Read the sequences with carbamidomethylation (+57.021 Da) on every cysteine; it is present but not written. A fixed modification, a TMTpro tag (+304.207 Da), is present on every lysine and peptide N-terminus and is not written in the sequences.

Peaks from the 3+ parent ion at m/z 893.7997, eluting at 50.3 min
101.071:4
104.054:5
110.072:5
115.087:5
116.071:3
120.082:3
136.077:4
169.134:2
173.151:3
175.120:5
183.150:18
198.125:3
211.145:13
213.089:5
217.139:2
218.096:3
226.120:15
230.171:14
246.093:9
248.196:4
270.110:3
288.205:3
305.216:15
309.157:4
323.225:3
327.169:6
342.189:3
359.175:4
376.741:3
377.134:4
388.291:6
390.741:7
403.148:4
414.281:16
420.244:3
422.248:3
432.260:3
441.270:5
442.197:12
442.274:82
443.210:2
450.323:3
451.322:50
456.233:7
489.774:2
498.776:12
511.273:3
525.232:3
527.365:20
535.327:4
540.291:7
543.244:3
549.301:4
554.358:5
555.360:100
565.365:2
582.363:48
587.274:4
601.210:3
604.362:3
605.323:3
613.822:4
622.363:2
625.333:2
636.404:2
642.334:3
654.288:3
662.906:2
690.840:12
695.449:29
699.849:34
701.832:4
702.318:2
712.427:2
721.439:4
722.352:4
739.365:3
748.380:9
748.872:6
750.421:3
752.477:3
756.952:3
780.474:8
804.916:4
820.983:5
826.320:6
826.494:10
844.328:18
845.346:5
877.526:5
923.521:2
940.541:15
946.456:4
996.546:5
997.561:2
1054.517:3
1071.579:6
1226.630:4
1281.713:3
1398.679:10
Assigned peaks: y1 451.322, y2 582.363, y3 695.449, y4 826.494, y5 940.541, y6 1071.579, y8 1281.713, b1 442.274, b2 555.360, b4 780.474, b4++ 390.741, b5++ 441.270, b6 996.546, b6++ 498.776, b7++ 549.301, b8 1226.630, b8++ 613.822, b9++ 642.334, b10 1398.679, b10++ 699.849, b11++ 748.380, b12++ 804.916, y16-NH3++ 1054.517, b5-H2O++ 432.260, b6-H2O++ 489.774, b7-H2O++ 540.291, b10-H2O++ 690.840, b11-H2O++ 739.365, a1 414.281, a2 527.365, a4 752.477, int(IP-CO) 183.150, int(PQ-CO) 198.125, int(IP) 211.145, int(DP) 213.089, int(MN-CO) 218.096, int(PQ) 226.120, int(MN) 246.093, int(GDP) 270.110, int(PQT-H2O) 309.157, int(PQT) 327.169, int(PLM) 342.189, int(LMN) 359.175, int(MNM) 377.134, int(DTEG) 403.148, int(PQTD) 442.197, int(PLMN) 456.233, int(PQTDT) 543.244, int(PLMNM) 587.274, immonium Q 101.071, immonium M 104.054, immonium H 110.072, cleaved tag 305.216
Sequences that fit: {"HIPQTDTEGDPLMNMLMK": "99%"}
Formula: C103[13C]14H193N25[15N]4O35S3
Mass error: +1.7 ppm
Explained intensity: 78%
Cleavages seen: 16 of 17
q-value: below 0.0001
Measured neutral mass: 2678.377 Da

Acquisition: The sample was sourced from Mus musculus. Sample details: material: medial prefrontal cortex. Digestion of the proteins employed trypsin. Acquired on Orbitrap Fusion Lumos.